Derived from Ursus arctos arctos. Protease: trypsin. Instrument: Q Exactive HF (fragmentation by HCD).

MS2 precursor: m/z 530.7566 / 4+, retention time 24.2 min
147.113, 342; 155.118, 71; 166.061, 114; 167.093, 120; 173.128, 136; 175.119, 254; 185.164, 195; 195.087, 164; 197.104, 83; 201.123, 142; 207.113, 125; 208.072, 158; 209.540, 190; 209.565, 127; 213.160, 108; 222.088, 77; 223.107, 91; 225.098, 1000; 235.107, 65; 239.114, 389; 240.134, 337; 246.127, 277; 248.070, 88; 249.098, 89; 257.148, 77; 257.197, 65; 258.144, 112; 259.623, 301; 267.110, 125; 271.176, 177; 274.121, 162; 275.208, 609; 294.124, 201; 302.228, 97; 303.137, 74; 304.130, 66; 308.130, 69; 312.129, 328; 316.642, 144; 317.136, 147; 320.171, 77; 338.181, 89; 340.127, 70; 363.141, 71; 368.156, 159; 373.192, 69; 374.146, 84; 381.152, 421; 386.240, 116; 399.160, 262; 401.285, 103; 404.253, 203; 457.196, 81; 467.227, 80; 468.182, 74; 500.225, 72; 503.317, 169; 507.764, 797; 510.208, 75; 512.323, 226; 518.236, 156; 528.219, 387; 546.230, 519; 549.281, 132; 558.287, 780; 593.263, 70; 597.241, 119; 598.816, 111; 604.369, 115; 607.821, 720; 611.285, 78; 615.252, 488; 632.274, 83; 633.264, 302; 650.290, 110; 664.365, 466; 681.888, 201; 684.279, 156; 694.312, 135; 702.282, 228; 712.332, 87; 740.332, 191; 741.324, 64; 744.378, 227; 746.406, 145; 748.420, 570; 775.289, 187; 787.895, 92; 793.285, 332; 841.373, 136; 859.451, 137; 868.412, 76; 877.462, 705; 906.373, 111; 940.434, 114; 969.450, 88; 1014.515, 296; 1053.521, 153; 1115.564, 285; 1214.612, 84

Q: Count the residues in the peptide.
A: A total of 19 residues.

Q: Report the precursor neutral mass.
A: The calculation (m/z − 1.00728) × 4 returns 2118.997 Da.

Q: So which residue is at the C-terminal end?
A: Lysine, K.

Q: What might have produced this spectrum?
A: SHSSFSC(+57.02)LVTHEGSTVEKK
Confidence: 99%

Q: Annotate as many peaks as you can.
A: y(1) +K = 147.113, y(2) +K = 275.208, y(3) +E = 404.253, y(4) +V = 503.317, y(5) +T = 604.369, y(7) +GS = 748.420, y(8) +E = 877.462, y(9) +H = 1014.515, y(9)++ = 507.764, y(10) +T = 1115.564, y(10)++ = 558.287, y(11)++ +V = 607.821, y(12)++ +L = 664.365, y(13)++ +C(+57.02) = 744.378, y(14)++ +S = 787.895, b(2) +SH = 225.098, b(3) +S = 312.129, b(4) +S = 399.160, b(5) +F = 546.230, b(6) +S = 633.264, b(6)++ = 317.136, b(7) +C(+57.02) = 793.285, b(8) +L = 906.373, y(2)-H2O = 257.197, y(3)-H2O = 386.240, y(8)-H2O = 859.451, y(10)-H2O++ = 549.281, y(11)-H2O++ = 598.816, b(4)-H2O = 381.152, b(5)-H2O = 528.219, b(6)-H2O = 615.252, b(6)-H2O++ = 308.130, b(7)-H2O = 775.289, a(2) = 197.104, a(5) = 518.236, int. VT-CO = 173.128, int. LV-CO = 185.164, int. VT = 201.123, int. SF-CO = 207.113, int. LV = 213.160, int. SF = 235.107, int. TH = 239.114, int. EK-H2O = 240.134, int. C(+57.02)L-CO = 246.127, int. SC(+57.02) = 248.070, int. HE-H2O = 249.098, int. EK = 258.144, int. HE = 267.110, int. C(+57.02)L = 274.121, int. VTH-H2O = 320.171, int. VTH = 338.181, int. THE = 368.156, int. C(+57.02)LV = 373.192, int. VTHE = 467.227

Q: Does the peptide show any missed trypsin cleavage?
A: Cleavage was missed after K18, for a total of 1.

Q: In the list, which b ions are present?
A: b2, b3, b4, b5, b6, b7 and b8.

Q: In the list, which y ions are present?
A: y1, y2, y3, y4, y5, y7, y8, y9, y10, y11, y12, y13 and y14.

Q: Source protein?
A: Ig-like domain-containing protein (A0A452QA21, Ursus americanus), residues 90 to 108; the same sequence is also encoded elsewhere (other genes: 7).